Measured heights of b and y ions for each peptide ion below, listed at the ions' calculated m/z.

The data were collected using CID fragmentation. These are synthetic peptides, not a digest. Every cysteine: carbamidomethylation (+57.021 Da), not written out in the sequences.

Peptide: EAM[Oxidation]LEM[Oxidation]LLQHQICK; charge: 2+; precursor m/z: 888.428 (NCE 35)
mass_to_charge:685.345 intensity:100 ann:y(5)
mass_to_charge:815.375 intensity:99 ann:b(13)²⁺
mass_to_charge:813.404 intensity:88 ann:y(6)
mass_to_charge:1186.607 intensity:61 ann:y(9)
mass_to_charge:1469.713 intensity:48 ann:b(12)
mass_to_charge:548.286 intensity:45 ann:y(4)
mass_to_charge:1039.572 intensity:39 ann:y(8)
mass_to_charge:307.143 intensity:39 ann:y(2)
mass_to_charge:926.488 intensity:37 ann:y(7)
mass_to_charge:963.453 intensity:37 ann:b(8)
mass_to_charge:1228.570 intensity:35 ann:b(10)
mass_to_charge:714.871 intensity:32 ann:y(11)²⁺
mass_to_charge:823.907 intensity:31 ann:y(13)²⁺
mass_to_charge:420.228 intensity:29 ann:y(3)
mass_to_charge:850.369 intensity:25 ann:b(7)
mass_to_charge:1356.629 intensity:24 ann:b(11)
mass_to_charge:1315.650 intensity:20 ann:y(10)
mass_to_charge:737.284 intensity:17 ann:b(6)
mass_to_charge:658.328 intensity:17 ann:y(10)²⁺
mass_to_charge:593.807 intensity:15 ann:y(9)²⁺
mass_to_charge:1091.511 intensity:14 ann:b(9)
mass_to_charge:1629.743 intensity:12 ann:b(13)
mass_to_charge:735.360 intensity:8 ann:b(12)²⁺
mass_to_charge:590.249 intensity:5 ann:b(5)
mass_to_charge:461.206 intensity:4 ann:b(4)
mass_to_charge:348.122 intensity:4 ann:b(3)
mass_to_charge:1575.769 intensity:2 ann:y(12)

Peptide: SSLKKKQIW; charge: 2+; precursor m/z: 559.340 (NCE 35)
mass_to_charge:457.295 intensity:100 ann:b(8)²⁺
mass_to_charge:702.430 intensity:15 ann:y(5)
mass_to_charge:800.499 intensity:13 ann:b(7)
mass_to_charge:472.308 intensity:11 ann:y(7)²⁺
mass_to_charge:544.345 intensity:11 ann:b(5)
mass_to_charge:913.583 intensity:9 ann:b(8)
mass_to_charge:205.097 intensity:9 ann:y(1)
mass_to_charge:515.824 intensity:7 ann:y(8)²⁺
mass_to_charge:830.525 intensity:6 ann:y(6)
mass_to_charge:574.335 intensity:6 ann:y(4)
mass_to_charge:318.181 intensity:6 ann:y(2)
mass_to_charge:672.440 intensity:5 ann:b(6)
mass_to_charge:400.753 intensity:5 ann:b(7)²⁺
mass_to_charge:415.766 intensity:4 ann:y(6)²⁺
mass_to_charge:416.250 intensity:4 ann:b(4)
mass_to_charge:446.240 intensity:3 ann:y(3)
mass_to_charge:336.724 intensity:2 ann:b(6)²⁺
mass_to_charge:175.071 intensity:2 ann:b(2)
mass_to_charge:943.609 intensity:2 ann:y(7)
mass_to_charge:288.155 intensity:1 ann:b(3)
mass_to_charge:351.719 intensity:1 ann:y(5)²⁺
mass_to_charge:1030.641 intensity:1 ann:y(8)

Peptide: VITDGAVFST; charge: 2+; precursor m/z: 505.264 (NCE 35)
mass_to_charge:557.293 intensity:100 ann:b(6)
mass_to_charge:453.234 intensity:71 ann:y(4)
mass_to_charge:486.256 intensity:54 ann:b(5)
mass_to_charge:890.462 intensity:36 ann:b(9)
mass_to_charge:656.361 intensity:32 ann:b(7)
mass_to_charge:354.166 intensity:25 ann:y(3)
mass_to_charge:213.160 intensity:13 ann:b(2)
mass_to_charge:803.430 intensity:13 ann:b(8)
mass_to_charge:696.320 intensity:11 ann:y(7)
mass_to_charge:797.368 intensity:9 ann:y(8)
mass_to_charge:314.207 intensity:8 ann:b(3)
mass_to_charge:207.098 intensity:7 ann:y(2)
mass_to_charge:429.234 intensity:6 ann:b(4)
mass_to_charge:581.293 intensity:4 ann:y(6)
mass_to_charge:524.271 intensity:3 ann:y(5)
mass_to_charge:910.452 intensity:1 ann:y(9)

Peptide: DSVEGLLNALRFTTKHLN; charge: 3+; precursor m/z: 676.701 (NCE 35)
mass_to_charge:799.462 intensity:100 ann:y(14)²⁺
mass_to_charge:863.984 intensity:96 ann:y(15)²⁺
mass_to_charge:714.367 intensity:39 ann:b(7)
mass_to_charge:714.410 intensity:39 ann:y(12)²⁺
mass_to_charge:913.518 intensity:38 ann:y(16)²⁺
mass_to_charge:948.521 intensity:23 ann:b(17)²⁺
mass_to_charge:601.283 intensity:17 ann:b(6)
mass_to_charge:565.327 intensity:14 ann:y(9)²⁺
mass_to_charge:657.867 intensity:13 ann:y(11)²⁺
mass_to_charge:770.952 intensity:13 ann:y(13)²⁺
mass_to_charge:612.346 intensity:10 ann:y(5)
mass_to_charge:860.462 intensity:9 ann:y(7)
mass_to_charge:891.979 intensity:7 ann:b(16)²⁺
mass_to_charge:431.177 intensity:6 ann:b(4)
mass_to_charge:383.204 intensity:6 ann:y(3)
mass_to_charge:584.820 intensity:6 ann:b(11)²⁺
mass_to_charge:302.135 intensity:4 ann:b(3)
mass_to_charge:511.299 intensity:3 ann:y(4)
mass_to_charge:713.394 intensity:3 ann:y(6)
mass_to_charge:708.878 intensity:3 ann:b(13)²⁺
mass_to_charge:256.153 intensity:3 ann:y(4)²⁺
mass_to_charge:899.447 intensity:3 ann:b(9)
mass_to_charge:1012.531 intensity:2 ann:b(10)
mass_to_charge:488.199 intensity:2 ann:b(5)
mass_to_charge:957.034 intensity:1 ann:y(17)²⁺
mass_to_charge:246.145 intensity:1 ann:y(2)
mass_to_charge:1168.632 intensity:1 ann:b(11)
mass_to_charge:203.066 intensity:1 ann:b(2)
mass_to_charge:828.410 intensity:1 ann:b(8)
mass_to_charge:823.449 intensity:1 ann:b(15)²⁺
mass_to_charge:1315.700 intensity:1 ann:b(12)
mass_to_charge:357.201 intensity:1 ann:y(6)²⁺
mass_to_charge:1016.564 intensity:1 ann:y(8)
mass_to_charge:1416.748 intensity:1 ann:b(13)
mass_to_charge:1517.796 intensity:1 ann:b(14)
mass_to_charge:306.677 intensity:1 ann:y(5)²⁺
mass_to_charge:1645.891 intensity:1 ann:b(15)
mass_to_charge:1129.648 intensity:1 ann:y(9)
mass_to_charge:1200.685 intensity:1 ann:y(10)
mass_to_charge:430.735 intensity:1 ann:y(7)²⁺
mass_to_charge:1314.728 intensity:1 ann:y(11)
mass_to_charge:1427.812 intensity:1 ann:y(12)
mass_to_charge:1540.896 intensity:1 ann:y(13)

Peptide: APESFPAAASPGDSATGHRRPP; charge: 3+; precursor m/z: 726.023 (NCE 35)
mass_to_charge:822.914 intensity:100 ann:y(17)²⁺
mass_to_charge:1030.999 intensity:16 ann:b(21)²⁺
mass_to_charge:939.964 intensity:15 ann:y(19)²⁺
mass_to_charge:703.350 intensity:12 ann:y(14)²⁺
mass_to_charge:896.448 intensity:10 ann:y(18)²⁺
mass_to_charge:667.832 intensity:7 ann:y(13)²⁺
mass_to_charge:1004.485 intensity:7 ann:y(20)²⁺
mass_to_charge:532.240 intensity:7 ann:b(5)
mass_to_charge:662.385 intensity:6 ann:y(5)
mass_to_charge:489.765 intensity:4 ann:y(9)²⁺
mass_to_charge:738.869 intensity:4 ann:y(15)²⁺
mass_to_charge:298.140 intensity:3 ann:b(3)
mass_to_charge:629.293 intensity:3 ann:b(6)
mass_to_charge:624.316 intensity:3 ann:y(12)²⁺
mass_to_charge:978.523 intensity:2 ann:y(9)
mass_to_charge:385.172 intensity:1 ann:b(4)
mass_to_charge:842.404 intensity:1 ann:b(9)
mass_to_charge:891.491 intensity:1 ann:y(8)
mass_to_charge:771.367 intensity:1 ann:b(8)
mass_to_charge:982.472 intensity:1 ann:b(20)²⁺
mass_to_charge:820.454 intensity:1 ann:y(7)
mass_to_charge:369.224 intensity:1 ann:y(3)
mass_to_charge:904.422 intensity:1 ann:b(19)²⁺
mass_to_charge:929.436 intensity:1 ann:b(10)
mass_to_charge:719.406 intensity:1 ann:y(6)
mass_to_charge:547.279 intensity:1 ann:y(10)²⁺
mass_to_charge:1198.537 intensity:1 ann:b(13)
mass_to_charge:1093.550 intensity:1 ann:y(10)
mass_to_charge:1026.489 intensity:1 ann:b(11)
mass_to_charge:1150.571 intensity:1 ann:y(11)
mass_to_charge:360.207 intensity:1 ann:y(6)²⁺
mass_to_charge:826.371 intensity:1 ann:b(18)²⁺
mass_to_charge:525.326 intensity:1 ann:y(4)
mass_to_charge:263.166 intensity:1 ann:y(4)²⁺
mass_to_charge:575.789 intensity:1 ann:y(11)²⁺
mass_to_charge:1334.656 intensity:1 ann:y(13)
mass_to_charge:446.249 intensity:1 ann:y(8)²⁺
mass_to_charge:213.123 intensity:1 ann:y(2)

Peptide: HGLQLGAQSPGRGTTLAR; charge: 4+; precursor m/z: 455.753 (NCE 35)
mass_to_charge:446.735 intensity:100 ann:b(9)²⁺
mass_to_charge:464.770 intensity:36 ann:y(9)²⁺
mass_to_charge:339.190 intensity:34 ann:b(7)²⁺
mass_to_charge:339.193 intensity:34 ann:y(10)³⁺
mass_to_charge:508.286 intensity:29 ann:y(10)²⁺
mass_to_charge:572.315 intensity:26 ann:y(11)²⁺
mass_to_charge:303.672 intensity:22 ann:b(6)²⁺
mass_to_charge:636.344 intensity:21 ann:y(13)²⁺
mass_to_charge:436.230 intensity:18 ann:b(4)
mass_to_charge:606.336 intensity:17 ann:b(6)
mass_to_charge:607.834 intensity:13 ann:y(12)²⁺
mass_to_charge:381.879 intensity:8 ann:y(11)³⁺
mass_to_charge:275.161 intensity:8 ann:b(5)²⁺
mass_to_charge:549.297 intensity:8 ann:b(17)³⁺
mass_to_charge:549.314 intensity:8 ann:b(5)
mass_to_charge:403.219 intensity:7 ann:b(8)²⁺
mass_to_charge:424.565 intensity:7 ann:y(13)³⁺
mass_to_charge:405.558 intensity:7 ann:y(12)³⁺
mass_to_charge:677.373 intensity:6 ann:b(7)
mass_to_charge:310.182 intensity:6 ann:y(9)³⁺
mass_to_charge:462.260 intensity:3 ann:y(14)³⁺
mass_to_charge:561.336 intensity:2 ann:y(5)
mass_to_charge:561.648 intensity:2 ann:y(17)³⁺
mass_to_charge:420.558 intensity:2 ann:b(13)³⁺
mass_to_charge:218.619 intensity:2 ann:b(4)²⁺
mass_to_charge:692.886 intensity:2 ann:y(14)²⁺
mass_to_charge:805.432 intensity:2 ann:b(8)
mass_to_charge:618.357 intensity:2 ann:y(6)
mass_to_charge:416.243 intensity:1 ann:y(8)²⁺
mass_to_charge:308.172 intensity:1 ann:b(3)
mass_to_charge:601.823 intensity:1 ann:b(12)²⁺
mass_to_charge:387.733 intensity:1 ann:y(7)²⁺
mass_to_charge:175.119 intensity:1 ann:y(1)
mass_to_charge:359.240 intensity:1 ann:y(3)
mass_to_charge:180.124 intensity:1 ann:y(3)²⁺
mass_to_charge:195.088 intensity:1 ann:b(2)
mass_to_charge:630.334 intensity:1 ann:b(13)²⁺
mass_to_charge:460.288 intensity:1 ann:y(4)
mass_to_charge:401.551 intensity:1 ann:b(12)³⁺
mass_to_charge:246.156 intensity:1 ann:y(2)
mass_to_charge:281.171 intensity:1 ann:y(5)²⁺
mass_to_charge:892.464 intensity:1 ann:b(9)
mass_to_charge:525.618 intensity:1 ann:b(16)³⁺
mass_to_charge:542.641 intensity:1 ann:y(16)³⁺
mass_to_charge:680.858 intensity:1 ann:b(14)²⁺
mass_to_charge:731.381 intensity:1 ann:b(15)²⁺
mass_to_charge:495.262 intensity:1 ann:b(10)²⁺
mass_to_charge:774.458 intensity:1 ann:y(7)
mass_to_charge:813.458 intensity:1 ann:y(16)²⁺
mass_to_charge:823.442 intensity:1 ann:b(17)²⁺
mass_to_charge:831.480 intensity:1 ann:y(8)
mass_to_charge:1015.564 intensity:1 ann:y(10)
mass_to_charge:1046.538 intensity:1 ann:b(11)
mass_to_charge:787.924 intensity:1 ann:b(16)²⁺

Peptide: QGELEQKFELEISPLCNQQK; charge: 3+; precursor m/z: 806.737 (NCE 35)
mass_to_charge:722.870 intensity:100 ann:b(12)²⁺
mass_to_charge:766.386 intensity:99 ann:b(13)²⁺
mass_to_charge:887.440 intensity:83 ann:y(7)
mass_to_charge:974.472 intensity:68 ann:y(8)
mass_to_charge:790.388 intensity:52 ann:y(6)
mass_to_charge:666.328 intensity:41 ann:b(11)²⁺
mass_to_charge:444.224 intensity:38 ann:y(7)²⁺
mass_to_charge:685.315 intensity:29 ann:b(6)
mass_to_charge:995.999 intensity:25 ann:y(16)²⁺
mass_to_charge:677.304 intensity:22 ann:y(5)
mass_to_charge:1089.521 intensity:19 ann:b(9)
mass_to_charge:1087.556 intensity:16 ann:y(9)
mass_to_charge:1136.549 intensity:16 ann:b(19)²⁺
mass_to_charge:960.479 intensity:12 ann:b(8)
mass_to_charge:871.454 intensity:12 ann:b(15)²⁺
mass_to_charge:931.477 intensity:11 ann:y(15)²⁺
mass_to_charge:1052.541 intensity:11 ann:y(17)²⁺
mass_to_charge:1072.520 intensity:11 ann:b(18)²⁺
mass_to_charge:557.257 intensity:11 ann:b(5)
mass_to_charge:487.740 intensity:10 ann:y(8)²⁺
mass_to_charge:545.264 intensity:10 ann:b(9)²⁺
mass_to_charge:951.469 intensity:9 ann:b(16)²⁺
mass_to_charge:517.273 intensity:8 ann:y(4)
mass_to_charge:544.282 intensity:7 ann:y(9)²⁺
mass_to_charge:1444.732 intensity:7 ann:b(12)
mass_to_charge:665.345 intensity:7 ann:y(11)²⁺
mass_to_charge:1331.648 intensity:7 ann:b(11)
mass_to_charge:407.209 intensity:6 ann:b(7)²⁺
mass_to_charge:1202.605 intensity:6 ann:b(10)
mass_to_charge:428.214 intensity:6 ann:b(4)
mass_to_charge:1145.573 intensity:6 ann:y(19)²⁺
mass_to_charge:867.448 intensity:5 ann:y(14)²⁺
mass_to_charge:403.230 intensity:5 ann:y(3)
mass_to_charge:1216.599 intensity:4 ann:y(10)
mass_to_charge:1008.491 intensity:4 ann:b(17)²⁺
mass_to_charge:315.130 intensity:4 ann:b(3)
mass_to_charge:339.155 intensity:3 ann:y(5)²⁺
mass_to_charge:813.410 intensity:3 ann:b(7)
mass_to_charge:1531.764 intensity:3 ann:b(13)
mass_to_charge:1329.683 intensity:3 ann:y(11)
mass_to_charge:275.171 intensity:2 ann:y(2)
mass_to_charge:259.140 intensity:1 ann:y(4)²⁺
mass_to_charge:1741.901 intensity:1 ann:b(15)

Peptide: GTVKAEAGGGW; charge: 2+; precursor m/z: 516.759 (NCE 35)
mass_to_charge:828.421 intensity:100 ann:b(10)
mass_to_charge:657.357 intensity:78 ann:b(7)
mass_to_charge:586.320 intensity:70 ann:b(6)
mass_to_charge:447.199 intensity:68 ann:y(5)
mass_to_charge:376.162 intensity:59 ann:y(4)
mass_to_charge:205.097 intensity:48 ann:y(1)
mass_to_charge:771.400 intensity:44 ann:b(9)
mass_to_charge:262.119 intensity:38 ann:y(2)
mass_to_charge:775.373 intensity:33 ann:y(8)
mass_to_charge:647.278 intensity:33 ann:y(7)
mass_to_charge:437.725 intensity:27 ann:y(9)²⁺
mass_to_charge:714.378 intensity:22 ann:b(8)
mass_to_charge:319.140 intensity:17 ann:y(3)
mass_to_charge:457.277 intensity:15 ann:b(5)
mass_to_charge:874.442 intensity:15 ann:y(9)
mass_to_charge:576.241 intensity:13 ann:y(6)
mass_to_charge:386.203 intensity:11 ann:b(9)²⁺
mass_to_charge:386.240 intensity:11 ann:b(4)
mass_to_charge:159.076 intensity:7 ann:b(2)
mass_to_charge:414.714 intensity:3 ann:b(10)²⁺
mass_to_charge:488.248 intensity:3 ann:y(10)²⁺
mass_to_charge:258.145 intensity:3 ann:b(3)
mass_to_charge:329.182 intensity:1 ann:b(7)²⁺
mass_to_charge:229.142 intensity:1 ann:b(5)²⁺
mass_to_charge:357.693 intensity:1 ann:b(8)²⁺
mass_to_charge:388.190 intensity:1 ann:y(8)²⁺

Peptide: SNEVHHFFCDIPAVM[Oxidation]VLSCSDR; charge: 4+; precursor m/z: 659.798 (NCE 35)
mass_to_charge:600.933 intensity:100 ann:b(15)³⁺
mass_to_charge:624.241 intensity:72 ann:y(5)
mass_to_charge:900.895 intensity:69 ann:b(15)²⁺
mass_to_charge:950.429 intensity:51 ann:b(16)²⁺
mass_to_charge:633.955 intensity:47 ann:b(16)³⁺
mass_to_charge:827.378 intensity:41 ann:b(14)²⁺
mass_to_charge:700.661 intensity:41 ann:b(18)³⁺
mass_to_charge:671.650 intensity:33 ann:b(17)³⁺
mass_to_charge:777.843 intensity:29 ann:b(13)²⁺
mass_to_charge:737.325 intensity:26 ann:y(6)
mass_to_charge:537.209 intensity:22 ann:y(4)
mass_to_charge:637.256 intensity:22 ann:b(10)²⁺
mass_to_charge:836.393 intensity:19 ann:y(7)
mass_to_charge:693.798 intensity:19 ann:b(11)²⁺
mass_to_charge:551.921 intensity:15 ann:b(14)³⁺
mass_to_charge:812.370 intensity:14 ann:y(20)³⁺
mass_to_charge:492.218 intensity:13 ann:y(8)²⁺
mass_to_charge:851.379 intensity:10 ann:b(7)
mass_to_charge:577.271 intensity:10 ann:y(10)²⁺
mass_to_charge:579.743 intensity:10 ann:b(9)²⁺
mass_to_charge:783.015 intensity:10 ann:b(20)³⁺
mass_to_charge:567.252 intensity:8 ann:b(5)
mass_to_charge:377.178 intensity:6 ann:y(3)
mass_to_charge:850.384 intensity:6 ann:y(21)³⁺
mass_to_charge:369.166 intensity:6 ann:y(6)²⁺
mass_to_charge:541.752 intensity:6 ann:y(9)²⁺
mass_to_charge:495.219 intensity:6 ann:b(12)³⁺
mass_to_charge:754.004 intensity:5 ann:b(19)³⁺
mass_to_charge:704.311 intensity:5 ann:b(6)
mass_to_charge:499.728 intensity:5 ann:b(8)²⁺
mass_to_charge:742.325 intensity:5 ann:b(12)²⁺
mass_to_charge:998.448 intensity:4 ann:b(8)
mass_to_charge:736.333 intensity:4 ann:y(18)³⁺
mass_to_charge:682.339 intensity:4 ann:y(12)²⁺
mass_to_charge:1006.971 intensity:4 ann:b(17)²⁺
mass_to_charge:1035.466 intensity:3 ann:y(17)²⁺
mass_to_charge:418.700 intensity:3 ann:y(7)²⁺
mass_to_charge:893.402 intensity:3 ann:y(15)²⁺
mass_to_charge:430.193 intensity:3 ann:b(4)
mass_to_charge:983.428 intensity:3 ann:y(8)
mass_to_charge:426.193 intensity:2 ann:b(7)²⁺
mass_to_charge:290.146 intensity:2 ann:y(2)
mass_to_charge:769.355 intensity:2 ann:y(19)³⁺
mass_to_charge:425.173 intensity:2 ann:b(10)³⁺
mass_to_charge:331.125 intensity:1 ann:b(3)
mass_to_charge:269.108 intensity:1 ann:y(4)²⁺
mass_to_charge:1050.488 intensity:1 ann:b(18)²⁺
mass_to_charge:333.487 intensity:1 ann:b(8)³⁺
mass_to_charge:312.624 intensity:1 ann:y(5)²⁺
mass_to_charge:235.442 intensity:1 ann:b(6)³⁺
mass_to_charge:690.646 intensity:1 ann:y(17)³⁺
mass_to_charge:1386.590 intensity:1 ann:b(11)
mass_to_charge:284.130 intensity:1 ann:b(5)²⁺
mass_to_charge:284.465 intensity:1 ann:b(7)³⁺
mass_to_charge:352.659 intensity:1 ann:b(6)²⁺
mass_to_charge:1273.505 intensity:1 ann:b(10)
mass_to_charge:966.936 intensity:1 ann:y(16)²⁺
mass_to_charge:202.082 intensity:1 ann:b(2)
mass_to_charge:1275.072 intensity:1 ann:y(21)²⁺
mass_to_charge:1231.532 intensity:1 ann:b(21)²⁺
mass_to_charge:1363.671 intensity:1 ann:y(12)
mass_to_charge:1250.587 intensity:1 ann:y(11)
mass_to_charge:189.093 intensity:1 ann:y(3)²⁺
mass_to_charge:1218.051 intensity:1 ann:y(20)²⁺
mass_to_charge:1130.503 intensity:1 ann:b(19)²⁺
mass_to_charge:1153.529 intensity:1 ann:y(19)²⁺
mass_to_charge:1153.534 intensity:1 ann:y(10)

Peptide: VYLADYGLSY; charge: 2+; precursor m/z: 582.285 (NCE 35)
mass_to_charge:562.287 intensity:100 ann:b(5)
mass_to_charge:725.350 intensity:98 ann:b(6)
mass_to_charge:895.456 intensity:91 ann:b(8)
mass_to_charge:602.282 intensity:90 ann:y(5)
mass_to_charge:269.113 intensity:83 ann:y(2)
mass_to_charge:982.488 intensity:78 ann:b(9)
mass_to_charge:439.219 intensity:69 ann:y(4)
mass_to_charge:182.081 intensity:58 ann:y(1)
mass_to_charge:717.309 intensity:28 ann:y(6)
mass_to_charge:447.260 intensity:22 ann:b(4)
mass_to_charge:376.223 intensity:16 ann:b(3)
mass_to_charge:788.346 intensity:16 ann:y(7)
mass_to_charge:382.197 intensity:11 ann:y(3)
mass_to_charge:782.372 intensity:11 ann:b(7)
mass_to_charge:901.430 intensity:6 ann:y(8)
mass_to_charge:263.139 intensity:6 ann:b(2)
mass_to_charge:1064.494 intensity:1 ann:y(9)

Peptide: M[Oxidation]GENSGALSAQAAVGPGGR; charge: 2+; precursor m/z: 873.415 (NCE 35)
mass_to_charge:443.236 intensity:100 ann:y(5)
mass_to_charge:1303.595 intensity:67 ann:b(14)
mass_to_charge:970.506 intensity:63 ann:y(11)
mass_to_charge:613.342 intensity:36 ann:y(7)
mass_to_charge:542.299 intensity:34 ann:y(12)²⁺
mass_to_charge:542.305 intensity:34 ann:y(6)
mass_to_charge:684.379 intensity:32 ann:y(8)
mass_to_charge:1083.591 intensity:29 ann:y(12)
mass_to_charge:883.474 intensity:25 ann:y(10)
mass_to_charge:812.437 intensity:25 ann:y(9)
mass_to_charge:1204.526 intensity:18 ann:b(13)
mass_to_charge:1133.489 intensity:17 ann:b(12)
mass_to_charge:386.215 intensity:16 ann:y(4)
mass_to_charge:1211.649 intensity:16 ann:y(14)
mass_to_charge:776.324 intensity:14 ann:b(8)
mass_to_charge:1062.452 intensity:13 ann:b(11)
mass_to_charge:1360.616 intensity:13 ann:b(15)
mass_to_charge:1298.681 intensity:10 ann:y(15)
mass_to_charge:863.356 intensity:9 ann:b(9)
mass_to_charge:934.393 intensity:7 ann:b(10)
mass_to_charge:1412.724 intensity:7 ann:y(16)
mass_to_charge:1154.628 intensity:7 ann:y(13)
mass_to_charge:663.240 intensity:5 ann:b(7)
mass_to_charge:535.182 intensity:4 ann:b(5)
mass_to_charge:771.387 intensity:3 ann:y(17)²⁺
mass_to_charge:448.150 intensity:2 ann:b(4)
mass_to_charge:592.203 intensity:2 ann:b(6)
mass_to_charge:1514.690 intensity:2 ann:b(17)
mass_to_charge:334.107 intensity:2 ann:b(3)
mass_to_charge:442.241 intensity:2 ann:y(10)²⁺
mass_to_charge:1571.712 intensity:1 ann:b(18)
mass_to_charge:706.866 intensity:1 ann:y(16)²⁺
mass_to_charge:606.328 intensity:1 ann:y(14)²⁺
mass_to_charge:1457.669 intensity:1 ann:b(16)
mass_to_charge:289.162 intensity:1 ann:y(3)
mass_to_charge:1598.788 intensity:1 ann:y(18)
mass_to_charge:1541.767 intensity:1 ann:y(17)

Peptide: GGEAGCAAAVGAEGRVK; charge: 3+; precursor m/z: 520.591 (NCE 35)
mass_to_charge:658.841 intensity:100 ann:y(14)²⁺
mass_to_charge:623.322 intensity:91 ann:y(13)²⁺
mass_to_charge:594.811 intensity:16 ann:y(12)²⁺
mass_to_charge:315.130 intensity:12 ann:b(4)
mass_to_charge:514.796 intensity:11 ann:y(11)²⁺
mass_to_charge:723.362 intensity:11 ann:y(15)²⁺
mass_to_charge:244.093 intensity:6 ann:b(3)
mass_to_charge:479.277 intensity:6 ann:y(10)²⁺
mass_to_charge:716.405 intensity:4 ann:y(7)
mass_to_charge:372.151 intensity:4 ann:b(5)
mass_to_charge:657.796 intensity:3 ann:b(15)²⁺
mass_to_charge:358.706 intensity:2 ann:y(7)²⁺
mass_to_charge:588.346 intensity:2 ann:y(5)
mass_to_charge:443.759 intensity:2 ann:y(9)²⁺
mass_to_charge:459.304 intensity:2 ann:y(4)
mass_to_charge:707.331 intensity:2 ann:b(16)²⁺
mass_to_charge:408.240 intensity:1 ann:y(8)²⁺
mass_to_charge:674.256 intensity:1 ann:b(8)
mass_to_charge:532.182 intensity:1 ann:b(6)
mass_to_charge:603.219 intensity:1 ann:b(7)
mass_to_charge:402.282 intensity:1 ann:y(3)
mass_to_charge:745.293 intensity:1 ann:b(9)
mass_to_charge:246.181 intensity:1 ann:y(2)
mass_to_charge:844.362 intensity:1 ann:b(10)
mass_to_charge:294.677 intensity:1 ann:y(5)²⁺
mass_to_charge:815.473 intensity:1 ann:y(8)
mass_to_charge:751.873 intensity:1 ann:y(16)²⁺
mass_to_charge:330.195 intensity:1 ann:y(6)²⁺
mass_to_charge:901.383 intensity:1 ann:b(11)
mass_to_charge:886.510 intensity:1 ann:y(9)
mass_to_charge:147.113 intensity:1 ann:y(1)
mass_to_charge:1188.615 intensity:1 ann:y(12)
mass_to_charge:230.156 intensity:1 ann:y(4)²⁺
mass_to_charge:1028.585 intensity:1 ann:y(11)
mass_to_charge:972.420 intensity:1 ann:b(12)
mass_to_charge:1245.637 intensity:1 ann:y(13)
mass_to_charge:1101.463 intensity:1 ann:b(13)

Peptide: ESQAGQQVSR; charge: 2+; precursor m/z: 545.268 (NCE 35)
mass_to_charge:489.278 intensity:100 ann:y(4)
mass_to_charge:674.358 intensity:100 ann:y(6)
mass_to_charge:262.151 intensity:71 ann:y(2)
mass_to_charge:437.230 intensity:59 ann:y(8)²⁺
mass_to_charge:745.395 intensity:46 ann:y(7)
mass_to_charge:361.219 intensity:39 ann:y(3)
mass_to_charge:601.258 intensity:29 ann:b(6)
mass_to_charge:175.119 intensity:29 ann:y(1)
mass_to_charge:473.199 intensity:22 ann:b(5)
mass_to_charge:617.337 intensity:18 ann:y(5)
mass_to_charge:309.172 intensity:18 ann:y(5)²⁺
mass_to_charge:416.178 intensity:14 ann:b(4)
mass_to_charge:828.385 intensity:13 ann:b(8)
mass_to_charge:915.417 intensity:10 ann:b(9)
mass_to_charge:345.140 intensity:8 ann:b(3)
mass_to_charge:873.454 intensity:7 ann:y(8)
mass_to_charge:217.082 intensity:5 ann:b(2)
mass_to_charge:729.316 intensity:2 ann:b(7)
mass_to_charge:373.201 intensity:1 ann:y(7)²⁺